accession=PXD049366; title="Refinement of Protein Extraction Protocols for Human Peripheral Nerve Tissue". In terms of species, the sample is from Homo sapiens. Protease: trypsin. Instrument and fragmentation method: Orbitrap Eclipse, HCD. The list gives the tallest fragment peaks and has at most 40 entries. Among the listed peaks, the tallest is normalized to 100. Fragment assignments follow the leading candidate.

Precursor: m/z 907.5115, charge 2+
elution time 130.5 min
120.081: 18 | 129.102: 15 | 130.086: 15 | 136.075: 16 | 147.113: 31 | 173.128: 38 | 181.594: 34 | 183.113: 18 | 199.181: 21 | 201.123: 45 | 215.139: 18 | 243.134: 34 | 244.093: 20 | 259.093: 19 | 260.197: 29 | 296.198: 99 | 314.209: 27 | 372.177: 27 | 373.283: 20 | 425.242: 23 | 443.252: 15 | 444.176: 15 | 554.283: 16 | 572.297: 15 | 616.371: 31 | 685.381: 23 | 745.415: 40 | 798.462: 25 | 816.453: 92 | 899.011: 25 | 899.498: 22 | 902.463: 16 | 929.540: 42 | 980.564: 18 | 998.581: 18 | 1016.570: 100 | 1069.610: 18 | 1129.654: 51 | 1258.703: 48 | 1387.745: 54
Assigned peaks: 147.113 y1 +K, 260.197 y2 +L, 373.283 y3 +L, 616.371 y5 +N(+0.98)Q, 745.415 y6 +E, 816.453 y7 +A, 929.540 y8 +L, 1016.570 y9 +S, 1129.654 y10 +L, 1258.703 y11 +E, 1387.745 y12 +E, 201.123 b2 +LS, 314.209 b3 +L, 685.381 b6 +LEE, 798.462 b7 +L, 998.581 b9 +SL, 1069.610 b10 +A, 129.102 y1-H2O, 130.086 y1-NH3, 183.113 b2-H2O, 296.198 b3-H2O, 980.564 b9-H2O, 173.128 a2, 899.011 parent-NH3 2+, 215.139 LE-CO internal, 243.134 LE internal, 244.093 N(+0.98)Q internal, 259.093 EE internal, 372.177 LEE internal, 443.252 SLLE internal, 444.176 AEN(+0.98)Q internal
Likeliest peptide: LSLLEELSLAEN(+0.98)QLLK [0.55]; else LSLLEELSLAENQ(+0.98)LLK [0.40]
Same sequence; the site is what is uncertain.
From protein: Mimecan (OGN, P20774)
Location: 166-181
Protein's organism: Homo sapiens